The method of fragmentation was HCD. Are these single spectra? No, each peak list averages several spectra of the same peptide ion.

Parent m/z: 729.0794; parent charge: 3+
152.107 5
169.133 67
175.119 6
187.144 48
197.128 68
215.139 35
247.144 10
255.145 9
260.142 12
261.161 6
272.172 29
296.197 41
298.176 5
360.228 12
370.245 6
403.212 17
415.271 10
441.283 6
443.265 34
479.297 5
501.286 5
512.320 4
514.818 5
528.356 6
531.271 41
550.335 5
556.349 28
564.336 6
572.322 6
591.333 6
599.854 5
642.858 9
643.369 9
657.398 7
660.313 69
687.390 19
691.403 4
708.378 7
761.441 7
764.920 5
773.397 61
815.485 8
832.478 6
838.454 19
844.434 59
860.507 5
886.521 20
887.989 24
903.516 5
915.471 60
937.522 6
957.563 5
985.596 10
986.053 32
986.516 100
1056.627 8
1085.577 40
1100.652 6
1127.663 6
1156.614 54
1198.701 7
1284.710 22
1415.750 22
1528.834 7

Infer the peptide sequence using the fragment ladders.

Neutral mass 2184.216 Da (precursor m/z 729.0794, 3+).

y series (read from the C-terminus; start 19.018, water plus a proton):
y1 175.119: +156.101 = R
y2 272.172: +97.053 = P
y3 403.212: +131.040 = M
y4 531.271: +128.059 = Q
y5 660.313: +129.042 = E
y6 773.397: +113.084 = L/I
y7 844.434: +71.037 = A
y8 915.471: +71.037 = A
y9 986.516: +71.045 = A
y10 1085.577: +99.061 = V
y11 1156.614: +71.037 = A
y12 1284.710: +128.096 = K
y13 1415.750: +131.040 = M
y14 1528.834: +113.084 = L/I
Going from the last y ion to the whole peptide (MH+): 656.39 = an open gap

From the N-terminus, the b series, with one proton (1.007) as its origin:
b2 215.139: +214.132 = perhaps L/I + T (order unknown)
b? 657.398: +442.259 = an open gap
b? 1100.652: +443.254 = an open gap

From these steps alone: [gap 214.132][gap 442.259]LMKAVAAALEQMPR. Any L could be I.

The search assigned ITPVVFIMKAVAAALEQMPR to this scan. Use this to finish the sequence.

The gap of 214.132 is IT, calculated 214.132.
The gap of 442.259 is PVVF, calculated 442.258.
Calculated mass 2184.216 Da; observed 2184.216 Da.

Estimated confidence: 99%
Interpreted peaks: 175.12 y1, 187.14 a2, 197.13 b2-H2O, 215.14 b2, 247.14 int. VF, 255.15 y2-NH3, 260.14 int. MK, 261.16 int. FI, 272.17 y2, 296.20 int. PVV, 298.18 int. TPV, 360.23 int. VFI, 370.25 int. KAVA, 403.21 y3, 443.27 int. PVVF, 531.27 y4, 556.35 int. PVVFI, 642.86 y12++, 643.37 y12++ isotope, 657.40 b6, 660.31 y5, 687.39 int. PVVFIM, 708.38 y13++, 764.92 y14++, 773.40 y6, 838.45 y15++, 844.43 y7, 887.99 y16++, 915.47 y8, 937.52 y17++, 986.05 y18++, 986.52 y9, 1085.58 y10, 1100.65 b10, 1156.61 y11, 1284.71 y12, 1415.75 y13, 1528.83 y14